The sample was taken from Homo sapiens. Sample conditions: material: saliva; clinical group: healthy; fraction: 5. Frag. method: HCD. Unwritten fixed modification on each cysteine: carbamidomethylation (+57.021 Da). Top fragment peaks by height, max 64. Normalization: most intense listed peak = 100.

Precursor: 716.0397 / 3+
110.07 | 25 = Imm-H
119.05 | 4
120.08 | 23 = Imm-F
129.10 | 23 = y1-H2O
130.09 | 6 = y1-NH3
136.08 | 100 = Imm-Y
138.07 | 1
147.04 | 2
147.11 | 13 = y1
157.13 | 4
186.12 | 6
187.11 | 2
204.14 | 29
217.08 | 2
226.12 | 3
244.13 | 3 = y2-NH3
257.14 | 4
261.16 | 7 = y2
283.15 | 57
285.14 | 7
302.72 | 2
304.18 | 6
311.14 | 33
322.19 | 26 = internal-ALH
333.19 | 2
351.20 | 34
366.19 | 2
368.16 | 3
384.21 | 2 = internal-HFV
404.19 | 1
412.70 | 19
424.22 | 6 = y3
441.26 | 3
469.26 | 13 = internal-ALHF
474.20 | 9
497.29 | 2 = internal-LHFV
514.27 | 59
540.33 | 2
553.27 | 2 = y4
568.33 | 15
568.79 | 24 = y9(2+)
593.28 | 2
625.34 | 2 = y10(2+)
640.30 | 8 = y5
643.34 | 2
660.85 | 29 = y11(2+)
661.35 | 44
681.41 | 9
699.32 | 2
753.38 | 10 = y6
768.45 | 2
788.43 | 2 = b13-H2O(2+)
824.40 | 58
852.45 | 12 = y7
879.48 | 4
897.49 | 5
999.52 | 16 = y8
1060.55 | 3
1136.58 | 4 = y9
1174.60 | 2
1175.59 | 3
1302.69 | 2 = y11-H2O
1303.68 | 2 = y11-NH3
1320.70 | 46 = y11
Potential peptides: {"(+42.01)-DERVQRALHFVISEYNK": 0.90}
Modified residues: acetylation on the N-terminus; Chemical formula: C95H148N28O29; Matched intensity: 48%; Cleavages seen: 11 of 16; From protein: Cystatin-SA (CST2, P09228); Location: 41-57; Taxon: Homo sapiens; Neutral mass: 2145.097 Da